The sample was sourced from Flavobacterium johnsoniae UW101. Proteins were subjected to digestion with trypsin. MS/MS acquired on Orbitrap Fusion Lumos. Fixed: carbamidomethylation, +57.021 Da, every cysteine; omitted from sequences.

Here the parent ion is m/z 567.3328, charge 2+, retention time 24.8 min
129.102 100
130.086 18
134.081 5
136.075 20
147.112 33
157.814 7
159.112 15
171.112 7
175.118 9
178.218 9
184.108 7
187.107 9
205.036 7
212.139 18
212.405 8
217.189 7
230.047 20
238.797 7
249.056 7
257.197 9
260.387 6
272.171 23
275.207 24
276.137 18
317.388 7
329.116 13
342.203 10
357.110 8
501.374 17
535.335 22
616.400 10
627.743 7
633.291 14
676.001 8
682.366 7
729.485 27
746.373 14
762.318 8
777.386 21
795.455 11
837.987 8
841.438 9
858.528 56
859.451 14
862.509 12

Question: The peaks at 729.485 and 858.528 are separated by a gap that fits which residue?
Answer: The observed gap, 129.043, agrees with the residue mass of glutamate (E), 129.043.

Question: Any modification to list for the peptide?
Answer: Yes: oxidation on M1.

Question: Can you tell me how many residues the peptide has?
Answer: 9 residues in total.

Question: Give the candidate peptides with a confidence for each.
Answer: M[Oxidation]KELDLLKK 99%

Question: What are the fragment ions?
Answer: y1-H2O at 129.102 | y1-NH3 at 130.086 | y1 at 147.112 | b2-CH4SO at 212.139 | y2-H2O at 257.197 | y2 at 275.207 | b2 at 276.137 | internal-LDL at 342.203 | y4 at 501.374 | p-CH4SO(2+) at 535.335 | y5 at 616.400 | b5 at 633.291 | y6 at 729.485 | b6 at 746.373 | b7-CH4SO at 795.455 | b7-H2O at 841.438 | y7 at 858.528 | b7 at 859.451

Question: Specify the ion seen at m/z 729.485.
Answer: m/z 729.485 represents y6, namely the last 6 residues (LDLLKK), charge 1+.

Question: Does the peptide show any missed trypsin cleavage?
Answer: After K2 and K8; 2 in total.